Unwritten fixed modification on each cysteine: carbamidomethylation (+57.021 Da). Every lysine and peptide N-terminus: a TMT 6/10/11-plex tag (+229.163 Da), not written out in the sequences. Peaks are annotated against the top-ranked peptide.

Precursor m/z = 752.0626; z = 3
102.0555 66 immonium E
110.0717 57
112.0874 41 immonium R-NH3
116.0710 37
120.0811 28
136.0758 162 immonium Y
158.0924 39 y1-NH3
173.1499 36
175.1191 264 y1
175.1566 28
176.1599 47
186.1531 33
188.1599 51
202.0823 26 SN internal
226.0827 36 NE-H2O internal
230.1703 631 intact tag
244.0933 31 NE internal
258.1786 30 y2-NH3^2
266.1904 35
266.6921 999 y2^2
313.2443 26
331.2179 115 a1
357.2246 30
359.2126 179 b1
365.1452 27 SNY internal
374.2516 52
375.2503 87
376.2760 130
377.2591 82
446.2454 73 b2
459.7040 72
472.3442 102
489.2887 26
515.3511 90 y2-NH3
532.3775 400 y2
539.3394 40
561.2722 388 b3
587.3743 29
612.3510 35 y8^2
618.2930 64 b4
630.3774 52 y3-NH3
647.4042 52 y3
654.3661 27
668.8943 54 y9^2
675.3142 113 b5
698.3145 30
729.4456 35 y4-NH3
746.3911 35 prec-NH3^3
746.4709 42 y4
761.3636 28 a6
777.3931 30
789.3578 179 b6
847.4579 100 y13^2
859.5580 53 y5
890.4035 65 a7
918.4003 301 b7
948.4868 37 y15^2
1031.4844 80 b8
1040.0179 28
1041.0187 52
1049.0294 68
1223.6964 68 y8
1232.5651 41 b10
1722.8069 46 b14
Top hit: ESDGGNEISNYLVDKR
Reliability: confident
Alternatives: none close
Chemical formula: C90[13C]8H158N24[15N]2O34 | Calculated mass: 2253.1643 Da | Precursor error: +0.7 ppm | Share of listed intensity explained: 80% | Bonds covered: 14 of 15 | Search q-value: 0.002 | Source protein: Titin (Ttn, A2ASS6) | Protein's organism: Mus musculus | Precursor neutral mass: 2253.166 Da | Peptide ends: one end was not made by the enzyme | Residues the ladder does not order: S9-N10

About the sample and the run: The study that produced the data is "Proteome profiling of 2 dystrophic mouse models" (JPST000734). Derived from Mus musculus. Experimental condition: strain: C57BL/6 background; material: tibialis anterior muscle; health: mixed: healthy and Duchenne muscular dystrophy models; time: 16 weeks of age; multiplexed genotypes: wild type, mdx, mdx52 (3 mice each); fraction: IEF fraction 32. The proteins had been digested by trypsin. Peptides were fragmented with HCD and the spectra were recorded on Q Exactive.